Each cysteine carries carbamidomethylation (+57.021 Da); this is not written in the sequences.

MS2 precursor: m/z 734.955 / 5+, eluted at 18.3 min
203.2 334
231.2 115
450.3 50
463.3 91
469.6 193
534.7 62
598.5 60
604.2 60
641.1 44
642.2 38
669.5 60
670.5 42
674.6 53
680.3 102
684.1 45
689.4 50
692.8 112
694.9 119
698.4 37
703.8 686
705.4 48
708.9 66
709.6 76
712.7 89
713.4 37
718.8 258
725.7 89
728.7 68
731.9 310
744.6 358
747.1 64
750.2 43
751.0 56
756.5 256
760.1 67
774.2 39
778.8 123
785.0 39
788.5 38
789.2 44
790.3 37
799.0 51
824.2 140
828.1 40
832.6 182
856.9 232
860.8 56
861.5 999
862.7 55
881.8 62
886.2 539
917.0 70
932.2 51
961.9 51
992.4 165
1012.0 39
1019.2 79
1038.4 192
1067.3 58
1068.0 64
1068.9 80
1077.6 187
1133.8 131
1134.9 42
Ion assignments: 703.8 = y13^2, 760.1 = y14^2, 932.2 = y17^2, 1038.4 = y19^2, 692.8 = y19^3, 231.2 = b2, 698.4 = b6, 799.0 = b13^2, 718.8 = b18^3, 1133.8 = b19^2, 756.5 = b19^3, 680.3 = b6-H2O, 203.2 = a2, 824.2 = y22^3 or y15^2
First choice: MVDSKHPEYDHEKPDQSEIPLQSGTNKFASQK (0.90)
Modifications: none | Molecular formula: C158H244N44O55S | Theoretical neutral mass: 3669.7369 Da | Bonds covered: 6 of 31 | Protein: Protein unc-87 (unc-87, P37806) | Residues: 366-397 | Residues whose order the peaks leave open: M1-V2, D3-H6, P7-K13, P14-D15, Q16-E18, P20-K32

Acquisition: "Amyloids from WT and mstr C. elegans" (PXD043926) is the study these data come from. Species sampled: Caenorhabditis elegans. Recorded for this sample: strain: N2; genotype: wild type; material: whole worms; time: young adult; extract: amyloid enrichment (water-recovered, NaCl-precipitated insoluble fraction). Digestion was done with trypsin. Fragmentation by HCD; spectra measured on Orbitrap Fusion Lumos. The fragment scans are low resolution (about ±0.5 m/z).